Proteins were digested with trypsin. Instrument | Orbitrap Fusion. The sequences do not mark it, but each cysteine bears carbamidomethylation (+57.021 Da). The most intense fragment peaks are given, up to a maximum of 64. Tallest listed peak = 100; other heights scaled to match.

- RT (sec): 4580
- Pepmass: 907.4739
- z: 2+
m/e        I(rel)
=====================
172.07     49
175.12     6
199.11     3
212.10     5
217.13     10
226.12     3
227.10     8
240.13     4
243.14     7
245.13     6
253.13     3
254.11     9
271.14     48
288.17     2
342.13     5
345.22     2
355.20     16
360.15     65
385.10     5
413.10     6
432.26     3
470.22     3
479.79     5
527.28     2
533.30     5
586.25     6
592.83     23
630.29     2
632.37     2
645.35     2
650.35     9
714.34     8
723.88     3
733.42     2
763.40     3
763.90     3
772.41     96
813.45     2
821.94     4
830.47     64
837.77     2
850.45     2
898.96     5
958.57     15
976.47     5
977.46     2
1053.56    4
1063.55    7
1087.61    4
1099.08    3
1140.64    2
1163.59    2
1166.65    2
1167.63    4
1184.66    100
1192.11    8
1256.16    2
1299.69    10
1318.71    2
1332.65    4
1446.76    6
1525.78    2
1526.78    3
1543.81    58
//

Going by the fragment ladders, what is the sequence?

Precursor (2+) at m/z 907.4739: neutral mass 1812.933 Da.

y-ion series, C-terminus onward, starting at 19.018 (water plus a proton):
y1 175.12: +156.10 = R
y3 345.22: +170.10 = a mass that would fit A + V, or G + L/I
y4 432.26: +87.04 = S
y5 533.30: +101.04 = T
y6 632.37: +99.07 = V
y7 733.42: +101.05 = T
y8 830.47: +97.05 = P
y9 958.57: +128.10 = K
y10 1087.61: +129.04 = E
y11 1184.66: +97.05 = P
y12 1299.69: +115.03 = D
y13 1446.76: +147.07 = F
y14 1543.81: +97.05 = P
From the final y ion to the full peptide (MH+): 270.13 = a mass that would fit N + R

b ions read from the N-terminal end; the starting point is a proton (1.007):
b2 172.07: +171.06 = a mass that would fit G + N
b3 271.14: +99.07 = V
b? 630.29: +359.15 = a gap, left open

These steps get as far as <gap 171.06>VPFDPEKPTVTS<gap 170.10>R, leaving the gaps open.

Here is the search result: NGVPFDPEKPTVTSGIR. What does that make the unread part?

NG weighs 171.064, for the gap of 171.06.
GI weighs 170.106, for the gap of 170.10.
Calculated mass 1812.937 Da; observed 1812.933 Da.

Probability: 99%
Annotation: 175.12 y1 | 345.22 y3 | 432.26 y4 | 533.30 y5 | 632.37 y6 | 733.42 y7 | 830.47 y8 | 958.57 y9 | 479.79 y9^2+ | 1087.61 y10 | 1184.66 y11 | 592.83 y11^2+ | 1299.69 y12 | 650.35 y12^2+ | 1446.76 y13 | 723.88 y13^2+ | 1543.81 y14 | 772.41 y14^2+ | 821.94 y15^2+ | 850.45 y16^2+ | 172.07 b2 | 271.14 b3 | 630.29 b6 | 813.45 y8-17 | 1166.65 y11-18 | 1167.63 y11-17 | 1525.78 y14-18 | 1526.78 y14-17 | 763.40 y14-18^2+ | 253.13 b3-18 | 254.11 b3-17 | 243.14 a3 | 898.96 precursor-17^2+ | 199.11 PT internal | 217.13 PF-28 internal | 227.10 PE internal | 245.13 PF internal | 342.13 DPE internal | 355.20 PEK internal | 360.15 PFD internal | 470.22 DPEK internal | 586.25 PFDPE internal | 714.34 PFDPEK internal | 763.90 y14-18^2+ 13C